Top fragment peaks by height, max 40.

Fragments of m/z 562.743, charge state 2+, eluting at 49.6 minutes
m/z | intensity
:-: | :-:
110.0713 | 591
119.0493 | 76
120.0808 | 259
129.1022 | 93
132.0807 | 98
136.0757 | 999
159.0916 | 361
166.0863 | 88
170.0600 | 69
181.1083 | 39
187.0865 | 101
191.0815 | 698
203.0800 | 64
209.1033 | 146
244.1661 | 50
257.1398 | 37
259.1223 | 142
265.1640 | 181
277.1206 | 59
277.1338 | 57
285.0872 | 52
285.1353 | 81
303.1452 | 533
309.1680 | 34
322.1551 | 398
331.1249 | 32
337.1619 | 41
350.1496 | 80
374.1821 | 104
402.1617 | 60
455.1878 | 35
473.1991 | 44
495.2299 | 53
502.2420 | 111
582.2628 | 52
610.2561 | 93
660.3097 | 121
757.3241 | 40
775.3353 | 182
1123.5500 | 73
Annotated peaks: imm(H) at 110.0713, imm(F) at 120.0808, imm(Y) at 136.0757, imm(W) at 159.0916, y1+ at 166.0863, int(AH-CO) at 181.1083, int(AH) at 209.1033, y2-H2O+ at 285.1353, y2+ at 303.1452, a2+ at 322.1551, int(DSAG) at 331.1249, int(GAAH) at 337.1619, b2+ at 350.1496, y3+ at 374.1821, y5+ at 502.2420, y7+ at 660.3097, y8-H2O+ at 757.3241, y8+ at 775.3353
Interpretation: YWDSAGAAHF
Confidence: very strong
Runners-up: none
Explained intensity: 65%
From protein: Carbohydrate sulfotransferase 12 (CHST12, Q9NRB3)
Taxon: Homo sapiens
Observed mass: 1123.471 Da
Residues whose order the peaks leave open: Y1-W2, S4-A5, G6-A7

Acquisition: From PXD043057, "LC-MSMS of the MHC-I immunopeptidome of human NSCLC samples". The sample material stems from Homo sapiens. Proteogenomic study of the MHC class I immunopeptidome of primary non-small cell lung cancer tumors, using sample-specific RNA-seq databases to identify MHC I-associated peptides and classify them as mutated or unmutated tumor antigens. All runs are tumor samples from individual patients, some injected twice, with no treatment or control groups. Sample details: material: lung tumor tissue; clinical group: non-small cell lung carcinoma; extract: MHC class I immunoprecipitation (W6/32), eluted peptides. Undigested sample; no protease applied. Measurements were performed with orbitrap as the instrument.